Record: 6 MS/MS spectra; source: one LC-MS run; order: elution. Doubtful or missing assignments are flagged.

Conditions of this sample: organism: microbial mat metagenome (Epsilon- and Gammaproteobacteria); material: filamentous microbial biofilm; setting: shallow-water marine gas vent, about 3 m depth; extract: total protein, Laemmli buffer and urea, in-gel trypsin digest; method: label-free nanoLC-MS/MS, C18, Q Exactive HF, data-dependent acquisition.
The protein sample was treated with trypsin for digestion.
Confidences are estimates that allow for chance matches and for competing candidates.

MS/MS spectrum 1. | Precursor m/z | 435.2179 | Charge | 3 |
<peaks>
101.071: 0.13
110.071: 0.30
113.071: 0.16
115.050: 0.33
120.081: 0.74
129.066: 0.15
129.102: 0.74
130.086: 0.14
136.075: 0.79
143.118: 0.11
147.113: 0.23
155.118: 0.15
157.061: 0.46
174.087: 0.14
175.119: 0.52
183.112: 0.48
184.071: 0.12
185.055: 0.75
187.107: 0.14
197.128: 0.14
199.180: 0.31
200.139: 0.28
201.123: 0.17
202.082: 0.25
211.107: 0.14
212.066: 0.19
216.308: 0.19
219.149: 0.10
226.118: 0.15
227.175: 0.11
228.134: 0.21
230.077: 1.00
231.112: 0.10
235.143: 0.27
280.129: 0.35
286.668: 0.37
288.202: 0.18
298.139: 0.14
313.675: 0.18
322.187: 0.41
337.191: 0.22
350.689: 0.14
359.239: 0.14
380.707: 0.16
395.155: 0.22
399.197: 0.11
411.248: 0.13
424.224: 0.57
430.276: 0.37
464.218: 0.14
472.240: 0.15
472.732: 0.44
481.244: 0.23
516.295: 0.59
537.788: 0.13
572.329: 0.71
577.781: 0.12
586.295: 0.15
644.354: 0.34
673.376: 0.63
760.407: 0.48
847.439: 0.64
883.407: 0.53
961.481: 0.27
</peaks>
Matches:
1) NN(deam)LNSSTHIRF (confidence 60%)
2) N(deam)NLNSSTHIRF (confidence 40%)
Positional isomers that this scan does not fully resolve.
Ion assignments under the best match:
<peaks>
101.071: 0.13 (?)
110.071: 0.30 (immonium H)
113.071: 0.16 (?)
115.050: 0.33 (?)
120.081: 0.74 (immonium F)
129.066: 0.15 (?)
129.102: 0.74 (?)
130.086: 0.14 (?)
136.075: 0.79 (?)
143.118: 0.11 (?)
147.113: 0.23 (?)
155.118: 0.15 (?)
157.061: 0.46 (?)
174.087: 0.14 (?)
175.119: 0.52 (?)
183.112: 0.48 (?)
184.071: 0.12 (?)
185.055: 0.75 (?)
187.107: 0.14 (?)
197.128: 0.14 (?)
199.180: 0.31 (?)
200.139: 0.28 (internal LN-CO)
201.123: 0.17 (?)
202.082: 0.25 (a2)
211.107: 0.14 (?)
212.066: 0.19 (b2-H2O)
216.308: 0.19 (?)
219.149: 0.10 (?)
226.118: 0.15 (?)
227.175: 0.11 (?)
228.134: 0.21 (internal LN)
230.077: 1.00 (b2)
231.112: 0.10 (?)
235.143: 0.27 (?)
280.129: 0.35 (?)
286.668: 0.37 (y4++)
288.202: 0.18 (?)
298.139: 0.14 (?)
313.675: 0.18 (?)
322.187: 0.41 (y2)
337.191: 0.22 (y5++)
350.689: 0.14 (?)
359.239: 0.14 (?)
380.707: 0.16 (y6++)
395.155: 0.22 (?)
399.197: 0.11 (?)
411.248: 0.13 (?)
424.224: 0.57 (y7++)
430.276: 0.37 (?)
464.218: 0.14 (?)
472.240: 0.15 (y8-H2O++)
472.732: 0.44 (y8-NH3++)
481.244: 0.23 (y8++)
516.295: 0.59 (?)
537.788: 0.13 (y9++)
572.329: 0.71 (y4)
577.781: 0.12 (?)
586.295: 0.15 (y10-H2O++)
644.354: 0.34 (?)
673.376: 0.63 (y5)
760.407: 0.48 (y6)
847.439: 0.64 (y7)
883.407: 0.53 (?)
961.481: 0.27 (y8)
</peaks>

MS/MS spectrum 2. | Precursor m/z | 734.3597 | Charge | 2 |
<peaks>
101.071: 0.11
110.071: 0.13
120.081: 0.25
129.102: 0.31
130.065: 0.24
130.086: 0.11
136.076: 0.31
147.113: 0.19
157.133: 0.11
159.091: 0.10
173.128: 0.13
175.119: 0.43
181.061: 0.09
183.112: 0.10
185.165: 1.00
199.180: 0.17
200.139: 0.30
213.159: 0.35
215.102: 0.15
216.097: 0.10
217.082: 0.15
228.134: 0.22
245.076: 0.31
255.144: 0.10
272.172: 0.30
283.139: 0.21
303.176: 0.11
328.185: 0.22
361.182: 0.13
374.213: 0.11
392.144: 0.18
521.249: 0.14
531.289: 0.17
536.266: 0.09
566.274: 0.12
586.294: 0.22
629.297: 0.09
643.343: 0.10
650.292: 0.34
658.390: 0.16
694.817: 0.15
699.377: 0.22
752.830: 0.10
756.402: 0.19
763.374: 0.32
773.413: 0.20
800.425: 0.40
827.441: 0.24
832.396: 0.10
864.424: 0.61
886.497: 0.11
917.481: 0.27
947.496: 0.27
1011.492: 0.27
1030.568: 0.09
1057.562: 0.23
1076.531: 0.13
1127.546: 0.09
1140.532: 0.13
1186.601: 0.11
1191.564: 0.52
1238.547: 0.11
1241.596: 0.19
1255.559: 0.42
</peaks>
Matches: no peptide assigned

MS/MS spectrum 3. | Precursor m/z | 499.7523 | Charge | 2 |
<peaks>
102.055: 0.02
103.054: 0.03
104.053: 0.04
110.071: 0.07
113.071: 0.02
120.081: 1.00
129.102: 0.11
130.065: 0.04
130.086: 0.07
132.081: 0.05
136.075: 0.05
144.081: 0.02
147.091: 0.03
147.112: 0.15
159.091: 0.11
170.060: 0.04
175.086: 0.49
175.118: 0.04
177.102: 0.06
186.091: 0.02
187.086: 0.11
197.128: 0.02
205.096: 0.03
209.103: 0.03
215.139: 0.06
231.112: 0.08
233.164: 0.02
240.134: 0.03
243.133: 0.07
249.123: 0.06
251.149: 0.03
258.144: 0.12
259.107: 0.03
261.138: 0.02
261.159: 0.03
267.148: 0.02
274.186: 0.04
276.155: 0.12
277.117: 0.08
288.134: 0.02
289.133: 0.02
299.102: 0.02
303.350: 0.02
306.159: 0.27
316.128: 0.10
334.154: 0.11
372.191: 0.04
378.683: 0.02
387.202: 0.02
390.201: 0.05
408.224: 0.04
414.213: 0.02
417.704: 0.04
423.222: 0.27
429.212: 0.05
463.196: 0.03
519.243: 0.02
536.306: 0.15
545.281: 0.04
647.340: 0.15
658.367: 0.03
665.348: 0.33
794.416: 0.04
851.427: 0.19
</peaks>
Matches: unidentified

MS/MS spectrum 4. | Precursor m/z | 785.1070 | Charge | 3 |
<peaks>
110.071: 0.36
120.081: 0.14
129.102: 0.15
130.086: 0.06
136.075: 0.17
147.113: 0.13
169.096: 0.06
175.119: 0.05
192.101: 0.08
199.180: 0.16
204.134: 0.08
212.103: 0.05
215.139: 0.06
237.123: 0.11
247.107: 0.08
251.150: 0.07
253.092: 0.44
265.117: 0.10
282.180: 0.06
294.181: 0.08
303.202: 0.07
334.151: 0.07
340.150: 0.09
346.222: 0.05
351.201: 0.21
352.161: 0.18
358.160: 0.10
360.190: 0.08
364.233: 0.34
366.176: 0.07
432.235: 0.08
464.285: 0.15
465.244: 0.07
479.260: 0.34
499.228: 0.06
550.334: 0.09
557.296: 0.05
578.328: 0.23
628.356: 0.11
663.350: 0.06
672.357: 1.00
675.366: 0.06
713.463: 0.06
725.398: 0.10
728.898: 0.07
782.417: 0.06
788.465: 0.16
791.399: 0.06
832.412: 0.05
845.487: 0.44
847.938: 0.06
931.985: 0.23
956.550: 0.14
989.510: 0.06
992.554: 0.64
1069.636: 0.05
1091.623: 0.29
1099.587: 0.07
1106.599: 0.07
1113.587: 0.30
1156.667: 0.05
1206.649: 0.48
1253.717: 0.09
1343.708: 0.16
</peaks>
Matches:
1) RFQPVKVDEPSINEALQILR at M+1 (confidence 90%)
Ion assignments:
<peaks>
110.071: 0.36 (?)
120.081: 0.14 (immonium F)
129.102: 0.15 (?)
130.086: 0.06 (?)
136.075: 0.17 (?)
147.113: 0.13 (?)
169.096: 0.06 (?)
175.119: 0.05 (y1)
192.101: 0.08 (?)
199.180: 0.16 (?)
204.134: 0.08 (?)
212.103: 0.05 (?)
215.139: 0.06 (?)
237.123: 0.11 (?)
247.107: 0.08 (?)
251.150: 0.07 (?)
253.092: 0.44 (?)
265.117: 0.10 (?)
282.180: 0.06 (?)
294.181: 0.08 (?)
303.202: 0.07 (?)
334.151: 0.07 (?)
340.150: 0.09 (?)
346.222: 0.05 (?)
351.201: 0.21 (?)
352.161: 0.18 (?)
358.160: 0.10 (?)
360.190: 0.08 (?)
364.233: 0.34 (?)
366.176: 0.07 (?)
432.235: 0.08 (b3)
464.285: 0.15 (?)
465.244: 0.07 (?)
479.260: 0.34 (?)
499.228: 0.06 (?)
550.334: 0.09 (?)
557.296: 0.05 (?)
578.328: 0.23 (?)
628.356: 0.11 (b5)
663.350: 0.06 (?)
672.357: 1.00 (?)
675.366: 0.06 (?)
713.463: 0.06 (y6)
725.398: 0.10 (?)
728.898: 0.07 (?)
782.417: 0.06 (?)
788.465: 0.16 (?)
791.399: 0.06 (?)
832.412: 0.05 (?)
845.487: 0.44 (?)
847.938: 0.06 (?)
931.985: 0.23 (?)
956.550: 0.14 (y8)
989.510: 0.06 (?)
992.554: 0.64 (?)
1069.636: 0.05 (y9)
1091.623: 0.29 (?)
1099.587: 0.07 (b9)
1106.599: 0.07 (?)
1113.587: 0.30 (?)
1156.667: 0.05 (y10)
1206.649: 0.48 (?)
1253.717: 0.09 (y11)
1343.708: 0.16 (?)
</peaks>

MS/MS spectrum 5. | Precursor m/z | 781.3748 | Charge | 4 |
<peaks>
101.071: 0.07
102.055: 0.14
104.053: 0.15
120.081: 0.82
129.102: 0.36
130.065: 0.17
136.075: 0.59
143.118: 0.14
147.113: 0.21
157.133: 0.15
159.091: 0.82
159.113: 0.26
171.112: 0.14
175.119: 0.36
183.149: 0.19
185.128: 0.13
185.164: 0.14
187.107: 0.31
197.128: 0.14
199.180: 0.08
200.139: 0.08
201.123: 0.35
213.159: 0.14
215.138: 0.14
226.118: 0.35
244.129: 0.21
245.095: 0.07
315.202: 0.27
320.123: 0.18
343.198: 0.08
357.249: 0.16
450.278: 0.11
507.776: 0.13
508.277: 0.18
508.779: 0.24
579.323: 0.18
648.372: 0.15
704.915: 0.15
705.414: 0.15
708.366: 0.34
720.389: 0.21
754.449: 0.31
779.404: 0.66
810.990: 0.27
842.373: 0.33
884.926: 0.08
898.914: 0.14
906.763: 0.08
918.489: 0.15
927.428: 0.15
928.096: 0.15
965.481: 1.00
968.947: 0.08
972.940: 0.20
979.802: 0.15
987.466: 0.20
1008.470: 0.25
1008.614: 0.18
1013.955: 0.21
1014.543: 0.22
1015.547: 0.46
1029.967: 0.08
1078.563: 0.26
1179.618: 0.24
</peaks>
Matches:
1) VSGVSGNLSSVGSDTLANLM(ox)TLWAEEFKR with a calcium ion in place of two protons (+37.947 Da); the site is not settled (confidence 40%)
Ion assignments:
<peaks>
101.071: 0.07 (?)
102.055: 0.14 (immonium E)
104.053: 0.15 (immonium M)
120.081: 0.82 (immonium F)
129.102: 0.36 (?)
130.065: 0.17 (?)
136.075: 0.59 (?)
143.118: 0.14 (?)
147.113: 0.21 (?)
157.133: 0.15 (internal LA-CO)
159.091: 0.82 (immonium W)
159.113: 0.26 (a2)
171.112: 0.14 (?)
175.119: 0.36 (y1)
183.149: 0.19 (?)
185.128: 0.13 (internal LA)
185.164: 0.14 (?)
187.107: 0.31 (b2)
197.128: 0.14 (internal TL-H2O)
199.180: 0.08 (?)
200.139: 0.08 (?)
201.123: 0.35 (internal LS)
213.159: 0.14 (?)
215.138: 0.14 (internal TL)
226.118: 0.35 (b3-H2O)
244.129: 0.21 (b3)
245.095: 0.07 (?)
315.202: 0.27 (a4)
320.123: 0.18 (?)
343.198: 0.08 (b4)
357.249: 0.16 (?)
450.278: 0.11 (y3)
507.776: 0.13 (?)
508.277: 0.18 (?)
508.779: 0.24 (?)
579.323: 0.18 (y4)
648.372: 0.15 (?)
704.915: 0.15 (?)
705.414: 0.15 (?)
708.366: 0.34 (y5)
720.389: 0.21 (?)
754.449: 0.31 (?)
779.404: 0.66 (y6)
810.990: 0.27 (?)
842.373: 0.33 (?)
884.926: 0.08 (?)
898.914: 0.14 (?)
906.763: 0.08 (?)
918.489: 0.15 (?)
927.428: 0.15 (y25+++)
928.096: 0.15 (?)
965.481: 1.00 (y7)
968.947: 0.08 (?)
972.940: 0.20 (?)
979.802: 0.15 (?)
987.466: 0.20 (?)
1008.470: 0.25 (y28+++)
1008.614: 0.18 (?)
1013.955: 0.21 (?)
1014.543: 0.22 (?)
1015.547: 0.46 (?)
1029.967: 0.08 (?)
1078.563: 0.26 (y8)
1179.618: 0.24 (y9)
</peaks>

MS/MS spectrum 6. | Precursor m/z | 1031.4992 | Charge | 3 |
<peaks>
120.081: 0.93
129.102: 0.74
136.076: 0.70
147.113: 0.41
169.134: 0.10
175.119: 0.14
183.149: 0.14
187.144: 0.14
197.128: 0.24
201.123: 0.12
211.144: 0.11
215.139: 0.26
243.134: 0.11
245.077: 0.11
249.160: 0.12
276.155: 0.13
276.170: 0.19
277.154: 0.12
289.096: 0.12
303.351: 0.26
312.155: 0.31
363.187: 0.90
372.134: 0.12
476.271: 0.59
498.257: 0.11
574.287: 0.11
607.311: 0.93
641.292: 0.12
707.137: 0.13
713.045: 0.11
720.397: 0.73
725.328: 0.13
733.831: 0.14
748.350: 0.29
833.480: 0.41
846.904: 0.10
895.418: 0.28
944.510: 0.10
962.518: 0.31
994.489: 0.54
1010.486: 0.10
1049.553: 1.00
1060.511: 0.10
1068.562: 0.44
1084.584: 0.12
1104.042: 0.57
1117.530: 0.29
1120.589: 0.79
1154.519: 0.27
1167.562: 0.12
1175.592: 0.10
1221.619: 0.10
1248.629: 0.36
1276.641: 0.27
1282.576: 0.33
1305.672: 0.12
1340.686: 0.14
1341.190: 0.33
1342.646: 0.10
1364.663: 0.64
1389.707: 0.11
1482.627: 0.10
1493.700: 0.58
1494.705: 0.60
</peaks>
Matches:
1) FKIEGDFVC(cam)GATTIENEESELLMLSEK at M+3 (confidence 90%)
Ion assignments:
<peaks>
120.081: 0.93 (immonium F)
129.102: 0.74 (y1-H2O)
136.076: 0.70 (?)
147.113: 0.41 (y1)
169.134: 0.10 (?)
175.119: 0.14 (?)
183.149: 0.14 (?)
187.144: 0.14 (?)
197.128: 0.24 (?)
201.123: 0.12 (?)
211.144: 0.11 (?)
215.139: 0.26 (?)
243.134: 0.11 (?)
245.077: 0.11 (?)
249.160: 0.12 (?)
276.155: 0.13 (y2)
276.170: 0.19 (b2)
277.154: 0.12 (?)
289.096: 0.12 (internal C(cam)GA)
303.351: 0.26 (?)
312.155: 0.31 (?)
363.187: 0.90 (y3)
372.134: 0.12 (?)
476.271: 0.59 (y4)
498.257: 0.11 (?)
574.287: 0.11 (?)
607.311: 0.93 (y5)
641.292: 0.12 (?)
707.137: 0.13 (?)
713.045: 0.11 (?)
720.397: 0.73 (y6)
725.328: 0.13 (?)
733.831: 0.14 (?)
748.350: 0.29 (?)
833.480: 0.41 (y7)
846.904: 0.10 (?)
895.418: 0.28 (?)
944.510: 0.10 (y8-H2O)
962.518: 0.31 (y8)
994.489: 0.54 (?)
1010.486: 0.10 (?)
1049.553: 1.00 (y9)
1060.511: 0.10 (?)
1068.562: 0.44 (?)
1084.584: 0.12 (?)
1104.042: 0.57 (?)
1117.530: 0.29 (?)
1120.589: 0.79 (?)
1154.519: 0.27 (?)
1167.562: 0.12 (?)
1175.592: 0.10 (?)
1221.619: 0.10 (?)
1248.629: 0.36 (?)
1276.641: 0.27 (?)
1282.576: 0.33 (?)
1305.672: 0.12 (?)
1340.686: 0.14 (?)
1341.190: 0.33 (?)
1342.646: 0.10 (?)
1364.663: 0.64 (?)
1389.707: 0.11 (?)
1482.627: 0.10 (?)
1493.700: 0.58 (?)
1494.705: 0.60 (?)
</peaks>